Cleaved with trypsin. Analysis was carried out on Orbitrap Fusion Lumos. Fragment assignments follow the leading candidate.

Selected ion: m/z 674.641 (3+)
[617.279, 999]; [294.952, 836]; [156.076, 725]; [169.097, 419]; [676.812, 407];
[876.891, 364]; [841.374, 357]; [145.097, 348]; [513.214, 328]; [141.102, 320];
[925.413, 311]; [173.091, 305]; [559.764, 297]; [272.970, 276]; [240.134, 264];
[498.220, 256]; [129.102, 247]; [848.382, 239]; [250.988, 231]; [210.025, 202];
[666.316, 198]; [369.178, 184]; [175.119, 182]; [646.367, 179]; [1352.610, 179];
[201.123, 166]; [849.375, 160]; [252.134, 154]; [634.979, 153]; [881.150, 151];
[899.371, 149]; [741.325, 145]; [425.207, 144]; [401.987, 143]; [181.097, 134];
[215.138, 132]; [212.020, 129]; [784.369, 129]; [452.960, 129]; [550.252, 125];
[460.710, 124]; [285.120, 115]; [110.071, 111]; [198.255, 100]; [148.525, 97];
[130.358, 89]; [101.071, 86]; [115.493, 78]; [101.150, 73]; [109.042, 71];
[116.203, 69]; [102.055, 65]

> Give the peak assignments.
156.076 = y1 +H | 285.120 = y2 +E | 513.214 = y4 +PM | 899.371 = y7 +QEE | 1352.610 = y11 | 676.812 = y11^2+ | 741.325 = y12^2+ +E | 841.374 = y14^2+ +AE | 876.891 = y15^2+ +A | 925.413 = y16^2+ +P | 617.279 = y16^3+ | 173.091 = b2 +TA | 252.134 = b3-18 | 145.097 = a2 | 240.134 = internal APA | 369.178 = internal PAAE | 498.220 = internal PAAEE | 101.071 = Imm-Q | 102.055 = Imm-E | 110.071 = Imm-H

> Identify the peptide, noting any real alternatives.
TAPAAEEPVEKQEEPMEH
Reliability: firm, 99%